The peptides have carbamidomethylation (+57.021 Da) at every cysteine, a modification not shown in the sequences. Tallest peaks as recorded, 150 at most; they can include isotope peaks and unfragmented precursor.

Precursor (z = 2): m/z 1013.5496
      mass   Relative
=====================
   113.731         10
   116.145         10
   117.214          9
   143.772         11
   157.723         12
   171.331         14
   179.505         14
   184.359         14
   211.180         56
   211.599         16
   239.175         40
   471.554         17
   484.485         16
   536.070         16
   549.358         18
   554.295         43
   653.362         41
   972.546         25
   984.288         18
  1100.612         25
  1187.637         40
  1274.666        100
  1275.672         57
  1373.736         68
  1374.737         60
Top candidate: (+26.02)-LVSNNVVSSQLNSQIIER [0.40] or other [0.60]
Neutral mass: 2025.085 Da
Annotation: 211.180 [a2], 239.175 [b2], 554.295 [b5], 653.362 [b6], 972.546 [y8], 1100.612 [y9], 1187.637 [y10], 1274.666 [y11], 1275.672 [y11+i], 1373.736 [y12], 1374.737 [y12+i]

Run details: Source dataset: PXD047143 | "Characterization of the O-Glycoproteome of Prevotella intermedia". The material is from Prevotella intermedia ATCC 25611 = DSM 20706. Recorded for this sample: strain: ATCC 25611. The proteins underwent trypsin digestion. What were the spectra measured on? Orbitrap Fusion Lumos.